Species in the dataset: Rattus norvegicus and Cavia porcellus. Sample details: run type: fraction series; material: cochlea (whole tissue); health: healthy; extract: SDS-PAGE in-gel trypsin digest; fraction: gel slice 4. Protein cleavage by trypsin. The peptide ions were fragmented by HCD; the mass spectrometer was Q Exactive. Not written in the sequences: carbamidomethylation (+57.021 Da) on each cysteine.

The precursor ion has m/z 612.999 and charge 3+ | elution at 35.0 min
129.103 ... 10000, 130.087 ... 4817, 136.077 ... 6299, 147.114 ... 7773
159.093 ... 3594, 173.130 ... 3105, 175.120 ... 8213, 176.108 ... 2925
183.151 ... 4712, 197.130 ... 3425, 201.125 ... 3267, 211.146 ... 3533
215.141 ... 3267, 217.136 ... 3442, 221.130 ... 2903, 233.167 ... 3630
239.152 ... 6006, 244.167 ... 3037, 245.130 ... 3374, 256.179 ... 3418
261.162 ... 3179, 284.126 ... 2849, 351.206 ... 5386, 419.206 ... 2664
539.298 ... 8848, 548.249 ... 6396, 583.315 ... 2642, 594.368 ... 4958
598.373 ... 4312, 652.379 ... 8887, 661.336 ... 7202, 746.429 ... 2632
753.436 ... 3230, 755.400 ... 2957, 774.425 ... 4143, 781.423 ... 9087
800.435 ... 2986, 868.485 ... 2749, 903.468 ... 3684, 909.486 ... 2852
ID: VRPGELEQFESTIGFK
Match probability: 90%
Theoretical neutral mass: 1835.9418 Da; Intensity explained: 42%; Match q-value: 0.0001; Taxon: Rattus norvegicus; Precursor neutral mass: 1835.975 Da; Stretches of unproven order: V1-R2, P3-E5, F9-I13, G14-F15
Ions assigned: 147.114 y1 +K, 351.206 y3 +GF, 176.108 y3++, 256.179 b2 +VR, 539.298 b5 +PGE, 652.379 b6 +L, 781.423 b7 +E, 909.486 b8 +Q, 129.103 y1-H2O, 130.087 y1-NH3, 239.152 b2-NH3, 753.436 a7, 284.126 internal PGE